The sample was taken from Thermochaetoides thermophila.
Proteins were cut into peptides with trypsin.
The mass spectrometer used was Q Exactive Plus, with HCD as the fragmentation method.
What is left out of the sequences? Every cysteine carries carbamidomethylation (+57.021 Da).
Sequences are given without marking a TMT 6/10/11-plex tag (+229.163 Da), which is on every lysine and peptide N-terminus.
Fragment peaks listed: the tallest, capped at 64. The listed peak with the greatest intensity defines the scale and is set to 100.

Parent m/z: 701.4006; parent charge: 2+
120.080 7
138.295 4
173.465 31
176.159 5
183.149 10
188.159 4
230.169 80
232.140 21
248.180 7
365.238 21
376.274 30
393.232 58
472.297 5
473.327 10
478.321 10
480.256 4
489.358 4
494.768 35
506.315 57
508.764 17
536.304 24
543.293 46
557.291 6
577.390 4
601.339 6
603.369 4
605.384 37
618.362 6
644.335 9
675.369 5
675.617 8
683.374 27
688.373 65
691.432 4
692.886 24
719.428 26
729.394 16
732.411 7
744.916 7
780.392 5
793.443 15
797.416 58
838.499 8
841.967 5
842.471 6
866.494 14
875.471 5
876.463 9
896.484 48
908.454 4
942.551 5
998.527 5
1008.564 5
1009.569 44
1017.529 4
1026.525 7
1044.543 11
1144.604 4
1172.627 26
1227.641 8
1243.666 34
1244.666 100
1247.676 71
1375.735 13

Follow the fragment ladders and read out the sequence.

The uncharged mass of the precursor at m/z 701.4006 (2+) is 1400.787 Da.

y series from the C-terminal end, starting value H2O + H+ (19.018):
y1 376.274: +357.256 = K(+229.16)
y2 536.304: +160.030 = C(+57.02)
y3 683.374: +147.070 = F
y4 797.416: +114.042 = N
y5 896.484: +99.068 = V
y6 1009.569: +113.085 = L/I
The last y ion falls 392.22 short of MH+, which corresponds to Y with the terminal +229.16

Start at 1.007 (a proton) and follow the b series from the N-terminus:
b1 393.232: +392.225 = Y with the terminal +229.16
b2 506.315: +113.083 = L/I
b3 605.384: +99.069 = V
b4 719.428: +114.044 = N
b5 866.494: +147.066 = F
b6 1026.525: +160.031 = C(+57.02)
Step from the final b ion to the whole peptide (MH+ - H2O): 357.26 = K(+229.16)

Assigned peptide YLVNFCK, theoretical mass 1400.789 Da. Telling L from I takes more than these masses.

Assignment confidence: 99%
Peaks accounted for: 120.080 [imm(F)], 230.169 [tag ion], 365.238 [a(1)], 376.274 [y(1)], 393.232 [b(1)], 478.321 [a(2)], 506.315 [b(2)], 536.304 [y(2)], 577.390 [a(3)], 605.384 [b(3)], 683.374 [y(3)], 691.432 [a(4)], 692.886 [precursor-NH3^2+], 719.428 [b(4)], 780.392 [y(4)-NH3], 797.416 [y(4)], 838.499 [a(5)], 866.494 [b(5)], 896.484 [y(5)], 998.527 [a(6)], 1009.569 [y(6)], 1026.525 [b(6)]